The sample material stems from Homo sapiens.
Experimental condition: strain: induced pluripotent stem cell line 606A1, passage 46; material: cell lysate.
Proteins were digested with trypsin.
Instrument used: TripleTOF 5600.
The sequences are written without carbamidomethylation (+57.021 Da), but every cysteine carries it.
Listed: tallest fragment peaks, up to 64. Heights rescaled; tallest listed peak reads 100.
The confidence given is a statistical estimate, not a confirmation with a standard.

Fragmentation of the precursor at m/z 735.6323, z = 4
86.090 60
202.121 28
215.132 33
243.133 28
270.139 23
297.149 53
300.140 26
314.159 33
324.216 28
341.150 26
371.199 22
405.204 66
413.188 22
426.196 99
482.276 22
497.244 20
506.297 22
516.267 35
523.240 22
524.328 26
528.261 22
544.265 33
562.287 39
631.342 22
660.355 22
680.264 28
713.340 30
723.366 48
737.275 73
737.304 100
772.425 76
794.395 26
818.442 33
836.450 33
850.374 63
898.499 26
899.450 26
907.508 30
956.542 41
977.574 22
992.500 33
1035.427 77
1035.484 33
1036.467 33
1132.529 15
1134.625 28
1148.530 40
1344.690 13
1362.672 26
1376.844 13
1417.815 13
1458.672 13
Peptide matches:
- IEAFTPLLAPAQEPVTLLGQIGCDSNGK (confidence 90%)
Modified residues: only the fixed ones | Chemical formula: C130H211N33O42S | Monoisotopic mass: 2938.5110 Da | Mass error: -3.7 ppm | Protein match: DNA polymerase alpha subunit B (POLA2, Q14181) | Location: 237-264 | Observed mass: 2938.500 Da | Residues the ladder does not order: I1-E2, A3-T5, P6-L7, L8-A9, P10-V15, T16-L17, L18-Q20, C23-D24, S25-K28
Fragment assignments:
PAQE internal: 426.196
b7: 772.425
y7: 737.275
y4: 405.204
y8: 850.374
b9: 956.542
y11: 1148.530
b5: 562.287
y19 2+: 992.500
b2: 243.133
y6: 680.264
y17-H2O 2+: 899.450
y13: 1362.672